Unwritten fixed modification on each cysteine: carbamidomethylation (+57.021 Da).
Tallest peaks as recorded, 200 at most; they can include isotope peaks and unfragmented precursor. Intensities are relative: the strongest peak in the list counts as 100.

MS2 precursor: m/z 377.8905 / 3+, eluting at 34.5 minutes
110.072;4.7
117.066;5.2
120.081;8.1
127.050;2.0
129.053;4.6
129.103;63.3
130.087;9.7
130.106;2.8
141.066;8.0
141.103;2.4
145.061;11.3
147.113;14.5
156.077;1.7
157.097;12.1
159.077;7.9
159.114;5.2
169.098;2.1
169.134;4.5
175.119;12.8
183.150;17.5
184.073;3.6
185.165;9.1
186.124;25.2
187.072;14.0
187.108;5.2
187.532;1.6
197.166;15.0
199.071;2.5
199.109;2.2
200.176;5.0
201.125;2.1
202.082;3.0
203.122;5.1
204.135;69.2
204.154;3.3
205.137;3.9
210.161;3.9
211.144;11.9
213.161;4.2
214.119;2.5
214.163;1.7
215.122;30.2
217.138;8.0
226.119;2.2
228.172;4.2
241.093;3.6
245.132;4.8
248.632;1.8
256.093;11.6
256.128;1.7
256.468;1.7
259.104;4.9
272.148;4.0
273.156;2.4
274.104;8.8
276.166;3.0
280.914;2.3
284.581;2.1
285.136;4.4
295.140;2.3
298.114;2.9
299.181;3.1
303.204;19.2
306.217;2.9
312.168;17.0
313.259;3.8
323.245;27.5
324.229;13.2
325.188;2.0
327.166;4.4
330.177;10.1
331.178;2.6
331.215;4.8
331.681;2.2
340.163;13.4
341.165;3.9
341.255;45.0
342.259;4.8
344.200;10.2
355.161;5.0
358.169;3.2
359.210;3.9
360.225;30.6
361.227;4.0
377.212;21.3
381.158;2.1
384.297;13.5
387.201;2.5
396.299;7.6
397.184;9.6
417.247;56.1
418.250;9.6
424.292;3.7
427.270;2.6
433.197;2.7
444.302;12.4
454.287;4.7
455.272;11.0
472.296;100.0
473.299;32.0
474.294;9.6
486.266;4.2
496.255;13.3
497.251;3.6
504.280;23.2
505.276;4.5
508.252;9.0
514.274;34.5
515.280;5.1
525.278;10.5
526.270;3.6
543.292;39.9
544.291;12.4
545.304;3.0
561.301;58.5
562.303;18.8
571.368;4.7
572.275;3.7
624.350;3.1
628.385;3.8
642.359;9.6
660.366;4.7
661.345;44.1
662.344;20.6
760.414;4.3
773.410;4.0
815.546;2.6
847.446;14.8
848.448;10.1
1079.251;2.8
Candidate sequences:
1) KVIMVGSGGVGK (confidence 99%)
Molecular formula: C49H90N14O14S | Calculated monoisotopic mass: 1130.6482 Da | Stretches of unproven order: K1-V2
Annotation:
117.066	int(GS-28)
127.050	int(GS-18)
129.103	y1-18
130.087	y1-17
130.106	y1-18 isotope
145.061	int(GS)
147.113	y1
157.097	int(VG)
184.073	int(GSG-18)
185.165	int(VI-28)
186.124	y2-18
187.108	y2-17
200.176	a2
202.082	int(GSG)
204.135	y2
205.137	y2 isotope
210.161	b2-18
211.144	b2-17
213.161	int(VI)
214.119	int(GGV)
217.138	int(IM-28)
228.172	b2
245.132	int(IM)
259.104	int(GSGG)
272.148	y7-18(2+)
303.204	y3
313.259	a3
323.245	b3-18
324.229	b3-17
341.255	b3
342.259	b3 isotope
344.200	int(VIM)
360.225	y4
361.227	y4 isotope
387.201	y9-18(2+)
417.247	y5
418.250	y5 isotope
444.302	a4
454.287	b4-18
455.272	b4-17
472.296	b4
473.299	b4 isotope
486.266	y6-18
504.280	y6
543.292	y7-18
544.291	y7-18 isotope
561.301	y7
562.303	y7 isotope
571.368	b5
628.385	b6
642.359	y8-18
660.366	y8

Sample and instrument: Species sampled: Homo sapiens. These are HCD spectra.